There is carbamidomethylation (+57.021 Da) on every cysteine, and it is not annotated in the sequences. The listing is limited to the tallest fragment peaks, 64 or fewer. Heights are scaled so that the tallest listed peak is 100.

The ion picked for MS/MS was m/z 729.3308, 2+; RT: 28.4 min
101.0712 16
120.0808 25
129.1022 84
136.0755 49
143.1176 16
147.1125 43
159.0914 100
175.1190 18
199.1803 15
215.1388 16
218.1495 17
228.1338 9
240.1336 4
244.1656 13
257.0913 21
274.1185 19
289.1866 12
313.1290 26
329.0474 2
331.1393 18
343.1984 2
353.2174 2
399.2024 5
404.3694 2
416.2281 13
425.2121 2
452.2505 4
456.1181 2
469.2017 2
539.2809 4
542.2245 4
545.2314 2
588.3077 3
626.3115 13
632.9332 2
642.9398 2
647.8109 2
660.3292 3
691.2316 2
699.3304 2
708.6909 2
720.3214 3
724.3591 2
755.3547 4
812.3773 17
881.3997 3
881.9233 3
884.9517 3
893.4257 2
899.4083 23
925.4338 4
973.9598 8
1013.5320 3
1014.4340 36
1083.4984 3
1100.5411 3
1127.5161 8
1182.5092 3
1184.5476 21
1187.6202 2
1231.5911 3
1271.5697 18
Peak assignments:
m/z 147.1125: y1
m/z 218.1495: y2
m/z 289.1866: y3
m/z 452.2505: y4
m/z 539.2809: y5
m/z 626.3115: y6
m/z 755.3547: y7
m/z 812.3773: y8
m/z 899.4083: y9
m/z 1014.4340: y10
m/z 1127.5161: y11
m/z 1184.5476: y12
m/z 1271.5697: y13
m/z 274.1185: b2
m/z 331.1393: b3
m/z 129.1022: y1-H2O
m/z 881.3997: y9-H2O
m/z 313.1290: b3-H2O
m/z 720.3214: parent-H2O++
m/z 136.0755: imm(Y)
m/z 159.0914: imm(W)
Peptide matches:
  WSGIDSGESSYAAK	0.99
Molecular formula: C63H92N16O24 | Calculated monoisotopic mass: 1456.6470 Da | Intensity explained: 67% | Backbone bonds with an ion: 13 of 13 | Order not shown by the fragments: none

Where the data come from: Proteolysis was carried out with trypsin. Instrument for these spectra: Q Exactive HF.